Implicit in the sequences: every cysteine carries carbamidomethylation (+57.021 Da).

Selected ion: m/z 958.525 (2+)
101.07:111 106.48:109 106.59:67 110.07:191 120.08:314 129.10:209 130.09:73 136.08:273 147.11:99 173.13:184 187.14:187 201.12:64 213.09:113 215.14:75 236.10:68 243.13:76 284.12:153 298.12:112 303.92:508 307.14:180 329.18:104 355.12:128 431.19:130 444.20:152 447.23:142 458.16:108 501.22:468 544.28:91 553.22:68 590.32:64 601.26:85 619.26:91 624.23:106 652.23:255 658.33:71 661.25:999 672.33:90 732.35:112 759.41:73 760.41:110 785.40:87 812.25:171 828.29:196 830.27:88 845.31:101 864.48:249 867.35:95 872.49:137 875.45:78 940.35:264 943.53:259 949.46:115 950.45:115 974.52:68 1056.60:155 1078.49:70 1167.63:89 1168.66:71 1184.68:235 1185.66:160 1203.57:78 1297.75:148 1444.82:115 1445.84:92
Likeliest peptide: TSPDAFIQLALQLAHYK
Assignment confidence: 0.90
Competing matches: -
PTMs: none | Chemical formula: C89H138N22O25 | Theoretical neutral mass: 1915.0203 Da | Explained intensity: 33% | Backbone bonds with an ion: 10 of 16 | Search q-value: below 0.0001 | Protein's organism: Mus musculus | Observed mass: 1915.035 Da | Stretches of unproven order: T1-S2, P3-A5, Q12-A14, H15-Y16
Interpreted peaks: 110.07 (imm H) | 120.08 (imm F) | 129.10 (y1-H2O) | 130.09 (y1-NH3) | 136.08 (imm Y) | 147.11 (y1) | 284.12 (internal-PDA) | 447.23 (y3) | 601.26 (b6-H2O) | 619.26 (b6) | 672.33 (internal-PDAFIQ) | 732.35 (b7) | 759.41 (y6) | 864.48 (y15(2+)) | 872.49 (y7) | 943.53 (y8) | 1056.60 (y9) | 1167.63 (y10-NH3) | 1184.68 (y10) | 1297.75 (y11) | 1444.82 (y12)

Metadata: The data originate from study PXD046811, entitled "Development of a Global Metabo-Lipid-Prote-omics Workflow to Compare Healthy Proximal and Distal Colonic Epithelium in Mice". The biological source of the sample is Mus musculus. Sample conditions: genotype: wild type; health: healthy. Digestion of the proteins employed trypsin. Precursors were fragmented using HCD; instrument: Q Exactive HF-X.